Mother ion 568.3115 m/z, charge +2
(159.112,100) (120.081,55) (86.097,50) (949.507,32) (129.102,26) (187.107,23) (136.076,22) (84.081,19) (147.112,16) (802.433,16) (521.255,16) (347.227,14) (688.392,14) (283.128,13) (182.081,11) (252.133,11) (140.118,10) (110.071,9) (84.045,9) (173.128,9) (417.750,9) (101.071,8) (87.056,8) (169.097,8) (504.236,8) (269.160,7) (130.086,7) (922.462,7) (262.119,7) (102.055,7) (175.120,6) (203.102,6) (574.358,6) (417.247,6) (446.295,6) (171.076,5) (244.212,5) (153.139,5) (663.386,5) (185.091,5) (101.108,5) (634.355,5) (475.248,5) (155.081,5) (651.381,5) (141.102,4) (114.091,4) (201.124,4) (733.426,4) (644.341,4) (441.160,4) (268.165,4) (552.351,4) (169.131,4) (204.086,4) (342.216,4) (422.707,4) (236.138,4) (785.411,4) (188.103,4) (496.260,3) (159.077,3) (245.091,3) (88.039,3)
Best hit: SVFNNQVSLK
Reliability: 0.99
Formula: C50H82N14O16; Calculated mass: 1134.6033 Da; Precursor error: +4.5 ppm; Bonds covered: 7 of 9; Protein match: Toll-like receptor 3 (TLR3, O15455); Protein positions: 604-613; Taxon: Homo sapiens; Neutral mass: 1134.608 Da; Order not fixed by the main ion series: S1-V2, S8-L9
Fragment ions: y1+ (147.112) | y3+ (347.227) | y4+ (446.295) | y5+ (574.358) | y6+ (688.392) | y7+ (802.433) | y8+ (949.507) | b2+ (187.107) | y1-H2O+ (129.102) | y1-NH3+ (130.086) | y7-NH3+ (785.411) | b2-H2O+ (169.097) | a2+ (159.112) | int(SL-CO) (173.128) | int(SL) (201.124) | int(FN) (262.119) | imm Q-NH3 (84.045) | imm K-NH3 (84.081) | imm L/I (86.097) | imm N (87.056) | imm Q (101.071) | imm K (101.108) | imm F (120.081)

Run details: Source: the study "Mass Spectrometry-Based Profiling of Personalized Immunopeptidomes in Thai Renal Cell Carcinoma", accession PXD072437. Sample source (organism): Homo sapiens. Experimental condition: material: kidney tumour tissue; clinical group: renal cell carcinoma; extract: HLA class I immunopeptides (W6/32 immunoprecipitation); fraction: 2. Proteolytic digestion was not part of the sample preparation. MS instrument: Q Exactive HF.